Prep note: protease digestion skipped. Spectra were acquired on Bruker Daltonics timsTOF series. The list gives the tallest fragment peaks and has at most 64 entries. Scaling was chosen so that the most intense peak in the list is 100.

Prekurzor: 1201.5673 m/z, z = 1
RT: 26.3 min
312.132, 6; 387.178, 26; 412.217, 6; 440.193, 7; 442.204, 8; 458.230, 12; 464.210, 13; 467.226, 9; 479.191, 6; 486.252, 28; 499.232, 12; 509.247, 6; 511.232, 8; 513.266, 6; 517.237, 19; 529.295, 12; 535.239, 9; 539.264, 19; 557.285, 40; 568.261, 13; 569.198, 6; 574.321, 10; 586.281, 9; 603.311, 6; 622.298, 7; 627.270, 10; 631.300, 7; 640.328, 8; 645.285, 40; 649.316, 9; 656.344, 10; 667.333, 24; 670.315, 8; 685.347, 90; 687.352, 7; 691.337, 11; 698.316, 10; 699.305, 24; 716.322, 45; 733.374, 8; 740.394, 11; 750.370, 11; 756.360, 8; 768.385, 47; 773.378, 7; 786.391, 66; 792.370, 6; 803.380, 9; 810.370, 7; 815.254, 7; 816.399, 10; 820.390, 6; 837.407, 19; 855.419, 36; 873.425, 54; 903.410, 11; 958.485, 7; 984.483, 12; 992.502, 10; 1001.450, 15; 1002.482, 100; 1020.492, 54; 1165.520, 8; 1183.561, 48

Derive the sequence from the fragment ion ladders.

With m/z 1201.5673 and charge 1+, the precursor has a neutral mass of 1200.560 Da.

Reading the y ions from the C-terminus, with water plus a proton (19.018) as the start:
y(n) 645.285: +626.267 = an open gap
y(n) 716.322: +71.037 = A
y(n) 1001.450: +285.128 = possibly E + R, or V + W (order not shown)
Spacing between the final y ion and MH+: 200.12 = possibly L/I + S, or T + V (order not shown)

Beginning at a proton (1.007), read the b ions from the N-terminus:
b(n) 387.178: +386.171 = an open gap
b(n) 486.252: +99.074 = V
b(n) 557.285: +71.033 = A
b(n) 685.347: +128.062 = Q
b(n) 786.391: +101.044 = T
b(n) 873.425: +87.034 = S
b(n) 1020.492: +147.067 = F
From the last b ion to the whole peptide (MH+, less water): 163.06 = Y

b 387.178 plus y 1001.450 differs from the neutral mass plus two protons by 186.05 = possibly A + D, or E + G (order not shown)

Putting the steps together: <200.12><186.05>VAQTSFY. This is not a full sequence.

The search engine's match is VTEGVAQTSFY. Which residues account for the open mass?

- VT: calculated 200.116, observed 200.12
- EG: calculated 186.064, observed 186.05
Calculated mass 1200.566 Da; observed 1200.560 Da.

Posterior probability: 99%
Fragment annotation: 387.178 is b4, 464.210 is QTSF internal, 486.252 is b5, 529.295 is a6, 557.285 is b6, 627.270 is y5-H2O, 645.285 is y5, 667.333 is b7-H2O, 685.347 is b7, 698.316 is y6-H2O, 699.305 is y6-NH3, 716.322 is y6, 768.385 is b8-H2O, 786.391 is b8, 855.419 is b9-H2O, 873.425 is b9, 992.502 is a10, 1001.450 is y9, 1002.482 is b10-H2O, 1020.492 is b10, 1183.561 is precursor-H2O